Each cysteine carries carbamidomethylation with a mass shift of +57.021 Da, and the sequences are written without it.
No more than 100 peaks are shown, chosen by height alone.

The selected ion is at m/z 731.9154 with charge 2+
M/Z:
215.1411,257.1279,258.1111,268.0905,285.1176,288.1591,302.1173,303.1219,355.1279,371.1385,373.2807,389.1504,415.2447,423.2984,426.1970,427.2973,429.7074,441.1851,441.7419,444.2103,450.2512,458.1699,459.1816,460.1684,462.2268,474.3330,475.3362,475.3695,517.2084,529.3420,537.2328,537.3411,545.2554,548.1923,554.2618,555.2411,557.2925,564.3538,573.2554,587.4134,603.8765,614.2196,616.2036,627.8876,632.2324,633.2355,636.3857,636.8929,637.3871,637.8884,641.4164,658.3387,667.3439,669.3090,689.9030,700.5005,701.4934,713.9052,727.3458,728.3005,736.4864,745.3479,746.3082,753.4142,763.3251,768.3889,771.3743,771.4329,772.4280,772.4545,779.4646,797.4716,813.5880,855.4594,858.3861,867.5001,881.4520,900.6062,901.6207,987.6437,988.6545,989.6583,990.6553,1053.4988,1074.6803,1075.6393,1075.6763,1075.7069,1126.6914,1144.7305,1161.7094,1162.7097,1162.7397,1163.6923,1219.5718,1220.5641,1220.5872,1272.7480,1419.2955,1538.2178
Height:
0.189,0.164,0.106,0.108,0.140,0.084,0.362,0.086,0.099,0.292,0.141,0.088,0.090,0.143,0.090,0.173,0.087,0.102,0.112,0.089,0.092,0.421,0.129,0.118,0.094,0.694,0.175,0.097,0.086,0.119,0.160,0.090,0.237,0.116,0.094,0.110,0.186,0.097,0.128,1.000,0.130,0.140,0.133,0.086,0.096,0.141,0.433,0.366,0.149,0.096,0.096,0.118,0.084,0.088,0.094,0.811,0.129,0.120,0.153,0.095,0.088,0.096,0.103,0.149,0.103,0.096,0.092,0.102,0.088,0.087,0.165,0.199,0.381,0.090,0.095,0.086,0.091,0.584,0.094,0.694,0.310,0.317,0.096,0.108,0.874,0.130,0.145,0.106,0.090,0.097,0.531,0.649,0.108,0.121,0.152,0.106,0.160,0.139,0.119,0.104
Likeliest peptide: [Acetyl]-MQSSSSLILTLIK
Certainty: 0.99
PTMs: acetylation on the N-terminus; Elemental formula: C64H115N15O21S; Calculated mass: 1461.8113 Da; Error: +3.4 ppm; Explained intensity: 55%; Bond coverage: 9 of 12; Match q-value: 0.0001; Protein match: Cysteine dioxygenase (BJG266_LOCUS2201, A0A818FX66); Measured neutral mass: 1461.816 Da; Order taken from the database: M1-Q2, L11-K13
Peaks accounted for: {"215.1411": "LT internal", "302.1173": "b2", "303.1219": "b2+i", "371.1385": "b3-H2O", "373.2807": "y3", "389.1504": "b3", "458.1699": "b4-H2O", "474.3330": "y4", "475.3362": "y4+i", "587.4134": "y5", "632.2324": "b6-H2O", "636.3857": "y12-H2O²⁺", "636.8929": "y12-H2O²⁺+i", "700.5005": "y6", "746.3082": "b7-NH3", "763.3251": "b7", "813.5880": "y7", "900.6062": "y8", "987.6437": "y9", "988.6545": "y9+i", "989.6583": "y9+2i", "990.6553": "y9+3i", "1074.6803": "y10", "1075.6763": "y10+i", "1161.7094": "y11", "1162.7097": "y11+i", "1272.7480": "y12-NH3"}

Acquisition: Organism(s): Adineta vaga. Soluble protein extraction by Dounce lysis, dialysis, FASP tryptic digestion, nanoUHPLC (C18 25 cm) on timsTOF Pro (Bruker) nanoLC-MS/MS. The sample: material: whole animal soluble protein extract. The protease used was trypsin. The measurements were made on timsTOF Pro.